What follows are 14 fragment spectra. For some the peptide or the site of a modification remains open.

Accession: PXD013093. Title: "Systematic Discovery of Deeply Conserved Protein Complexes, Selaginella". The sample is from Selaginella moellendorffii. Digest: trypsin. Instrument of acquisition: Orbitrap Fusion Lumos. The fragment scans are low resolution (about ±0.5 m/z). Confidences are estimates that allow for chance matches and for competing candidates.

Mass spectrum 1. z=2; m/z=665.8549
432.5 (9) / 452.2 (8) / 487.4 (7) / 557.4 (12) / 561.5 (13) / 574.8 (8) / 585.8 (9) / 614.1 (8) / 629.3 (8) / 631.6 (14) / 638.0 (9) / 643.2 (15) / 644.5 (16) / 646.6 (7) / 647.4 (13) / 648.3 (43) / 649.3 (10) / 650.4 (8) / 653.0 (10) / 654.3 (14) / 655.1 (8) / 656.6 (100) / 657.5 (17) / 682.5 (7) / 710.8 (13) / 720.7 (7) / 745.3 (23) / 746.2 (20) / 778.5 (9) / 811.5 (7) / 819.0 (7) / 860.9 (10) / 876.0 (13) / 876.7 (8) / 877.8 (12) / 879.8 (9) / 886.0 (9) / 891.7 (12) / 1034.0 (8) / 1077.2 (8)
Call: [-17.0265]-QVLQTFAQDLGK, very likely
Modifications: cyclisation to pyroglutamate on the N-terminus
Order taken from the database: Q1-Q4, A7-Q8, D9-K12
Interpreted peaks: {"y4": 432.5, "y6": 631.6, "parent-H2O++": 656.6, "b6-H2O": 682.5, "y7": 778.5, "y8": 879.8}

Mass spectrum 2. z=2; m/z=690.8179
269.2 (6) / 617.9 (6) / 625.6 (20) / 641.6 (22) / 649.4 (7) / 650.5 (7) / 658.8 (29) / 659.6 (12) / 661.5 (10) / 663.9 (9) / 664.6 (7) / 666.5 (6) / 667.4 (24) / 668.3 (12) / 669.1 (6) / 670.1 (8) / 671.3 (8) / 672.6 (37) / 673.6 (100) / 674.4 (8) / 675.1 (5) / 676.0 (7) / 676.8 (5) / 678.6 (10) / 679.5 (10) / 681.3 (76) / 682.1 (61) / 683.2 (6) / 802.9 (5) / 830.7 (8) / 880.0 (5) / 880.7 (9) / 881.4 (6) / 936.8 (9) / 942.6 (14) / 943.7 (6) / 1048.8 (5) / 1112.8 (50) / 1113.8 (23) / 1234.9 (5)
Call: MHGLM[+15.9949]EEYNLK, near certain
Modifications: oxidation on M5
Order taken from the database: G3-L4, M5-E6, E7-L10
Interpreted peaks: {"b2": 269.2, "b10++": 617.9, "y10++": 625.6, "y5-NH3": 649.4, "y5": 666.5, "y7": 942.6, "y7 M+1": 943.7, "y9": 1112.8, "y9 M+1": 1113.8}

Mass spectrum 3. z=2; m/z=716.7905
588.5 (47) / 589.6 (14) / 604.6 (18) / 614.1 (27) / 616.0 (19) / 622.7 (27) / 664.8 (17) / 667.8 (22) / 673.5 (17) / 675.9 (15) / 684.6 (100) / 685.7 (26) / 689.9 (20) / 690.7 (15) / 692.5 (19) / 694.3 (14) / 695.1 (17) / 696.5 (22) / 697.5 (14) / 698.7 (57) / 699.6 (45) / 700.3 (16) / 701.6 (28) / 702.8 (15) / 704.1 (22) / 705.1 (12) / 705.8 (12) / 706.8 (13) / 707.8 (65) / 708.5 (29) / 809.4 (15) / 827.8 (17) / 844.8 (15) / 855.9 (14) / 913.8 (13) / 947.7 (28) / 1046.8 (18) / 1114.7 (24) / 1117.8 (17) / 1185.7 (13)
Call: [+42.0106]-M[+15.9949]ENSDM[+15.9949]FNAATK, very likely
Modifications: acetylation on the N-terminus, oxidation on M1 and oxidation on M6
Order taken from the database: M1-K12
Interpreted peaks: {"parent-H2O++": 707.8}

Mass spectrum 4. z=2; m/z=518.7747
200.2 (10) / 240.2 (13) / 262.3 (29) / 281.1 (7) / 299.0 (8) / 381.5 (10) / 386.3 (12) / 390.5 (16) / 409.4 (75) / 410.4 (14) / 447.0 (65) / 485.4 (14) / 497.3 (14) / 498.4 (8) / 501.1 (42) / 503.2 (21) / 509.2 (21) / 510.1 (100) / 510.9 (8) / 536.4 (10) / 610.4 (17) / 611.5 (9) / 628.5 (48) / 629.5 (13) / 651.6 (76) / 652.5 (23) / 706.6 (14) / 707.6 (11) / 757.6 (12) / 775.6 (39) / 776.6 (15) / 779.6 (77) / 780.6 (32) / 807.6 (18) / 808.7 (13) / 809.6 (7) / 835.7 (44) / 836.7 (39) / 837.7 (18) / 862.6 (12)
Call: GSIQELFSR, near certain
Modifications: none
Order taken from the database: G1-S2, E5-L6
Interpreted peaks: {"b3-H2O": 240.2, "y2": 262.3, "y6-H2O++": 381.5, "b4": 386.3, "y6++": 390.5, "y3": 409.4, "y3 M+1": 410.4, "y7++": 447.0, "b5-H2O": 497.3, "parent-H2O++": 510.1, "b6-H2O": 610.4, "b6": 628.5, "b6 M+1": 629.5, "y5": 651.6, "y5 M+1": 652.5, "b7-H2O": 757.6, "b7": 775.6, "b7 M+1": 776.6, "y6": 779.6, "y6 M+1": 780.6, "b8": 862.6}

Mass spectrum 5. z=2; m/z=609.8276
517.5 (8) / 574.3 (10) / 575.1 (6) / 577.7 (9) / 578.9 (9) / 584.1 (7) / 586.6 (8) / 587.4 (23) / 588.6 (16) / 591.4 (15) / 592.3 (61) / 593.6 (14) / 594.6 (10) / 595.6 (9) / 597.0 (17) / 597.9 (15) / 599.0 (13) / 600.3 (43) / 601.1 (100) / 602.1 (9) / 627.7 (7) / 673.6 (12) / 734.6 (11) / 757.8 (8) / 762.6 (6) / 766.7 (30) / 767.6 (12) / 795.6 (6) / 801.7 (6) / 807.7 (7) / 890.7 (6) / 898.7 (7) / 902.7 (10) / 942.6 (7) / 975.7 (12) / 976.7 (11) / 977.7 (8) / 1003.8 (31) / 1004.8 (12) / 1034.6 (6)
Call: SQTTQGVWLAK, near certain
Modifications: none
Order taken from the database: S1-Q2, G6-V7, W8-K11
Interpreted peaks: {"y4": 517.5, "b6-NH3": 586.6, "parent-H2O++": 601.1, "y6": 673.6, "y7": 801.7, "y8": 902.7, "y9": 1003.8, "y9 M+1": 1004.8}

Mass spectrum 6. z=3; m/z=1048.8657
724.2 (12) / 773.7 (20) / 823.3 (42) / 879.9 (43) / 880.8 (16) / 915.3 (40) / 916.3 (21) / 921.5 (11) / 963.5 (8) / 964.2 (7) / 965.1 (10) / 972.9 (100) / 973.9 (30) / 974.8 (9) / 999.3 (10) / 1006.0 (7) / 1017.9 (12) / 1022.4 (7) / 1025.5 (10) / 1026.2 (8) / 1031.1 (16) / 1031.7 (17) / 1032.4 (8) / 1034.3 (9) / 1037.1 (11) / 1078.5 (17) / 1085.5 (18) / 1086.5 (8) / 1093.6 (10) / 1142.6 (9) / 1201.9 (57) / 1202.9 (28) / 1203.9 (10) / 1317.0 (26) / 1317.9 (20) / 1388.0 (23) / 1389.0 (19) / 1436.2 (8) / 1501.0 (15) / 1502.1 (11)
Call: RQNVHTNGPVLDDVVLADPEISEAIADEK, very likely
Modifications: none
Order taken from the database: R1-L11, P19-I21, S22-K29
Interpreted peaks: {"b13++": 724.2, "b14++": 773.7, "b15++": 823.3, "b16++": 879.9, "b17++": 915.3, "y18++": 965.1, "b18++": 972.9, "b21++": 1142.6, "y11": 1201.9, "y11 M+1": 1202.9, "y12": 1317.0, "y12 M+1": 1317.9, "y13": 1388.0, "y13 M+1": 1389.0, "y14": 1501.0, "y14 M+1": 1502.1}

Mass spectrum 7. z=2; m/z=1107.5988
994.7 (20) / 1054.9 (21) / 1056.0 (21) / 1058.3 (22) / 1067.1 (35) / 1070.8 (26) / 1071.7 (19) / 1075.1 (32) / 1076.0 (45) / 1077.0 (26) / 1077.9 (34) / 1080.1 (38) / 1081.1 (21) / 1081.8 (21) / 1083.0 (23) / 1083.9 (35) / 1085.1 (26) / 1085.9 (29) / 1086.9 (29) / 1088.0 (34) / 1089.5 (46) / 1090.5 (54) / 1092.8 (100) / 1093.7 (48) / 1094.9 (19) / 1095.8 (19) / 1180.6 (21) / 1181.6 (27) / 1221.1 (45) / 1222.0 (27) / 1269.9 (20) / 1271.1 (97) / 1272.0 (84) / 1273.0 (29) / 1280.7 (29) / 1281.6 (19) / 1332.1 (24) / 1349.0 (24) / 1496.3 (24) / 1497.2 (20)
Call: YLAEELFQKPVIVYNYPK, toss-up
Interpreted peaks: {"b8": 994.7, "y9": 1092.8, "y9 M+1": 1093.7, "y10": 1221.1, "y10 M+1": 1222.0, "y11": 1349.0, "y12": 1496.3, "y12 M+1": 1497.2}

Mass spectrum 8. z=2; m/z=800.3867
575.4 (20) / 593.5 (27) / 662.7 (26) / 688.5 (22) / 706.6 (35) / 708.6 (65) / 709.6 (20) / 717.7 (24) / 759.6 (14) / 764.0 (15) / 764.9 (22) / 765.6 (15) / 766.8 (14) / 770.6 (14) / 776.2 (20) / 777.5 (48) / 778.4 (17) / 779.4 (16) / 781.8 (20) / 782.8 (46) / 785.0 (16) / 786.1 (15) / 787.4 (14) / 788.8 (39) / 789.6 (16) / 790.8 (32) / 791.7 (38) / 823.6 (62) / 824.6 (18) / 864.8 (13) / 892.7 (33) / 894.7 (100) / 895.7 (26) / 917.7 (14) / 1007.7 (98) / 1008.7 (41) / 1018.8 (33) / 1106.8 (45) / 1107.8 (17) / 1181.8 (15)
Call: SDSGFVIADPSTFTR, very likely
Modifications: none
Order taken from the database: S1-F5, P10-R15
Interpreted peaks: {"b6-H2O": 575.4, "b6": 593.5, "b7-H2O": 688.5, "b7": 706.6, "y6": 708.6, "y6 M+1": 709.6, "b8-H2O": 759.6, "b8": 777.5, "b8 M+1": 778.4, "parent-H2O++": 791.7, "y7": 823.6, "y7 M+1": 824.6, "b9": 892.7, "y8": 894.7, "y8 M+1": 895.7, "y9": 1007.7, "y9 M+1": 1008.7, "y10": 1106.8, "y10 M+1": 1107.8}

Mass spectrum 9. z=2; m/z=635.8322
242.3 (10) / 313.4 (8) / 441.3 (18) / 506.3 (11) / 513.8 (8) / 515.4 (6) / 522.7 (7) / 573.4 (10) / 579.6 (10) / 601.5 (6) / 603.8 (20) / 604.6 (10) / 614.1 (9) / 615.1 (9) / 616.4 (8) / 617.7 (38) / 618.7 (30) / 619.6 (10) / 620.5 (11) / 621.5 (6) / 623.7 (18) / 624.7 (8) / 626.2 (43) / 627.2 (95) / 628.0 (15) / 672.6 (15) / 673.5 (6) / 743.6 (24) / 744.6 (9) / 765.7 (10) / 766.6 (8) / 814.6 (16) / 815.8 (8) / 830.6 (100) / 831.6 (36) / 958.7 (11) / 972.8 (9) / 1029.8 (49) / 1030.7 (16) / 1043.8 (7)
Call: LQAQPLNSPM[+15.9949]R, near certain
Modifications: oxidation on M10
Order taken from the database: P5-L6, S8-R11
Interpreted peaks: {"b2": 242.3, "b3": 313.4, "b4": 441.3, "y4": 506.3, "y9++": 515.4, "y10++": 579.6, "y5": 620.5, "parent-H2O++": 627.2, "b7": 765.7, "y7": 830.6, "y7 M+1": 831.6, "y8": 958.7, "y9": 1029.8, "y9 M+1": 1030.7}

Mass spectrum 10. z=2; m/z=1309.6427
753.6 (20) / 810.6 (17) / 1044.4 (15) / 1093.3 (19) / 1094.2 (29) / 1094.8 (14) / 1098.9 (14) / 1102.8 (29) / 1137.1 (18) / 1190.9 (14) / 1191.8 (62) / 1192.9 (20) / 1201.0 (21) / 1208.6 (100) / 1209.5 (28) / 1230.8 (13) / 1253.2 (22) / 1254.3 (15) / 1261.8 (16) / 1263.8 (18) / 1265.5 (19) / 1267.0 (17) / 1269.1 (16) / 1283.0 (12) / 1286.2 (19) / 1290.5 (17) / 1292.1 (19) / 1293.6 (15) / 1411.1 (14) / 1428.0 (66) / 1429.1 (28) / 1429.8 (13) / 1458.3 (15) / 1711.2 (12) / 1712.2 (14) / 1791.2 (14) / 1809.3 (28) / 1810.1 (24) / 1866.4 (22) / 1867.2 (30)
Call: SLEPAPSAGPPPVINPGEASTSMQVQG, very likely
Modifications: none
Order taken from the database: S1-A8, P10-V13, I14-N15, G17-E18, A19-G27
Interpreted peaks: {"b8": 753.6, "b9": 810.6, "y11": 1094.8, "y12": 1191.8, "y12 M+1": 1192.9, "b13": 1201.0, "b15": 1428.0, "b15 M+1": 1429.1, "b18": 1711.2, "y18": 1809.3, "y18 M+1": 1810.1}

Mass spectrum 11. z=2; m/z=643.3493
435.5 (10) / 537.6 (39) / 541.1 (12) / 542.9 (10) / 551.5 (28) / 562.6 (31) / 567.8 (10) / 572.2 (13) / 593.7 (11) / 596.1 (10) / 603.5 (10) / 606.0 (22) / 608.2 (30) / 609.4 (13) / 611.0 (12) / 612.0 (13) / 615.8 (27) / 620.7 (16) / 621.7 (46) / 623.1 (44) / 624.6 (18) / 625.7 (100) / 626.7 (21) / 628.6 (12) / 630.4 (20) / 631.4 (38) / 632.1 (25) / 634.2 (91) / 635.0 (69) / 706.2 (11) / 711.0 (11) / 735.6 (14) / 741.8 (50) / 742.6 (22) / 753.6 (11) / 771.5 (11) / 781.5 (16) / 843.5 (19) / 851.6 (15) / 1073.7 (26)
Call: LVGSDIEHFIR, very likely
Modifications: none
Order taken from the database: L1-V2, G3-E7, F9-R11
Interpreted peaks: {"y3": 435.5, "y9++": 537.6, "y4": 572.2, "parent-H2O++": 634.2, "y9": 1073.7}

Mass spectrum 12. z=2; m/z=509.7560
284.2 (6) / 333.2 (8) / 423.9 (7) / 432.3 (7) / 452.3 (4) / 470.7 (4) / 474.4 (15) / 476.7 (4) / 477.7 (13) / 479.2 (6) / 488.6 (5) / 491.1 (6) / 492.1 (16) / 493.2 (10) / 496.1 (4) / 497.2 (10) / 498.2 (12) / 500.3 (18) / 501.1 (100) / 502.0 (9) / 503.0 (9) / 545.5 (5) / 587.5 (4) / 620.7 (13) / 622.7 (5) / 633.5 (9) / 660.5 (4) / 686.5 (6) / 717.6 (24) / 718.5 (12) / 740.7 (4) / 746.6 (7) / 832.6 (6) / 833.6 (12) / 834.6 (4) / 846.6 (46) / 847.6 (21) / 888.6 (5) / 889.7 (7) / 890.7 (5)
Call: ATEGDIVADK, near certain
Modifications: none
Order taken from the database: A1-T2, A8-K10
Interpreted peaks: {"b3-H2O": 284.2, "y3": 333.2, "y8++": 423.9, "y4": 432.3, "b5": 474.4, "parent-H2O++": 501.1, "y5": 545.5, "b6": 587.5, "y6": 660.5, "b7": 686.5, "y7": 717.6, "y7 M+1": 718.5, "y8": 846.6, "y8 M+1": 847.6}

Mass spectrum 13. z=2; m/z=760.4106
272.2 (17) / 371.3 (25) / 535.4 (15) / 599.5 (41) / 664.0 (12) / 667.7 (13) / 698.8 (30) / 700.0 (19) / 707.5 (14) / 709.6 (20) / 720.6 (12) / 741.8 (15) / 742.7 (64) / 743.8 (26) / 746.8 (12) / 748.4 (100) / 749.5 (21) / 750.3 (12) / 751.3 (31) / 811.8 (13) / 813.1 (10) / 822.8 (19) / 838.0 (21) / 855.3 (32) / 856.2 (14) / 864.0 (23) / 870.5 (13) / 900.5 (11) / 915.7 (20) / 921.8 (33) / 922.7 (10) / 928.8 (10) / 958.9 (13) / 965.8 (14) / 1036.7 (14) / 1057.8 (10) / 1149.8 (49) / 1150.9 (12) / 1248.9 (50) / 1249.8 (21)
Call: ADIFDFLVDIVPR, near certain
Modifications: none
Order taken from the database: A1-D2, I3-D5, P12-R13
Interpreted peaks: {"y2 or a3": 272.2, "y3": 371.3, "y5": 599.5, "y11++": 667.7, "y6": 698.8, "b6": 709.6, "parent-H2O++": 751.3, "y7": 811.8, "b7": 822.8, "b8": 921.8, "b8 M+1": 922.7, "y8": 958.9, "b9": 1036.7, "b10": 1149.8, "b10 M+1": 1150.9, "b11": 1248.9, "b11 M+1": 1249.8}

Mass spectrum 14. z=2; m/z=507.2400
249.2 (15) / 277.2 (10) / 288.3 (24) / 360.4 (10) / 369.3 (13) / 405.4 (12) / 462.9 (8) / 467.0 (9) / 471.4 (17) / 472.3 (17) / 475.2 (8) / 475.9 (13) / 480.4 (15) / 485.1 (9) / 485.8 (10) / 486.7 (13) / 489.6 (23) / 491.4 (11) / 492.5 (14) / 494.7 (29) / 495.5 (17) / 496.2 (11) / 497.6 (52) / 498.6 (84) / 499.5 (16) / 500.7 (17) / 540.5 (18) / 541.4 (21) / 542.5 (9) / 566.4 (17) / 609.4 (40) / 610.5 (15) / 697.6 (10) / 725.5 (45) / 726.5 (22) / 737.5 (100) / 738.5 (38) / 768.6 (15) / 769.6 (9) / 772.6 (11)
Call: YIQESMSR, very likely
Modifications: none
Order taken from the database: Y1-I2, S5-R8
Interpreted peaks: {"a2": 249.2, "b2": 277.2, "y6++": 369.3, "b3": 405.4, "y4": 480.4, "parent-H2O++": 498.6, "y5": 609.4, "y5 M+1": 610.5, "y6": 737.5, "y6 M+1": 738.5}